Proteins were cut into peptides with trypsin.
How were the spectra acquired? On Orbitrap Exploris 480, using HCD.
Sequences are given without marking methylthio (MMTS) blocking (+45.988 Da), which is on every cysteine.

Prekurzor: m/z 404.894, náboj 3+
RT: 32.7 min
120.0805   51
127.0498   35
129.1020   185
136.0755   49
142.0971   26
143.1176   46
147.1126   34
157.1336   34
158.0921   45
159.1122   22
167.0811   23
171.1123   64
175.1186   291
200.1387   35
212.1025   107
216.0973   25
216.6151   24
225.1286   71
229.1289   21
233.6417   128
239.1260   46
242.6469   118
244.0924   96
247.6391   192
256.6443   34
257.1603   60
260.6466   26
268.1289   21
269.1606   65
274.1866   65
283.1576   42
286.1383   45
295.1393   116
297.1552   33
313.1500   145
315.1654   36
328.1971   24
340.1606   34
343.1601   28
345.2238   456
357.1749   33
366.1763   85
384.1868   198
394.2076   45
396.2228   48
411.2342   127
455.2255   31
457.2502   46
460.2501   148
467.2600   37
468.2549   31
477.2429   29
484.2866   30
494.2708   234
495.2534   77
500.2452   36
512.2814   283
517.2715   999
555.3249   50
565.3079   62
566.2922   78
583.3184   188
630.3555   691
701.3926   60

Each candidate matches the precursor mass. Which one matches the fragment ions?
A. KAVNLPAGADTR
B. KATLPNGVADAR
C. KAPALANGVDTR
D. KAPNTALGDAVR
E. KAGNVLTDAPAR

Result: D, KAPNTALGDAVR.

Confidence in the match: near certain, 99%
Matched peaks: 517.27: y5, 630.36: y6, 345.22: y3, 175.12: y1, 512.28: b5, 494.27: b5-H2O, 384.19: int APNT, 247.64: b5-H2O 2+, 583.32: b6, 460.25: y4, 313.15: int PNT, 411.23: b4, 295.14: int PNT-H2O, 212.10: int PN, 244.09: int GDA, 566.29: b6-NH3, 495.25: b5-NH3, 274.19: y2, 171.11: int LG, 565.31: b6-H2O, 701.39: y7, 257.16: y2-NH3, 555.32: a6, 143.12: int LG-CO, 158.09: y1-NH3, 286.14: int LGD, 394.21: b4-NH3, 283.16: b6-H2O 2+, 500.25: y5-NH3, 200.14: b2, 256.64: b5 2+, 357.17: int ALGD, 484.29: a5, 343.16: int GDAV, 216.10: int NT, 328.20: y3-NH3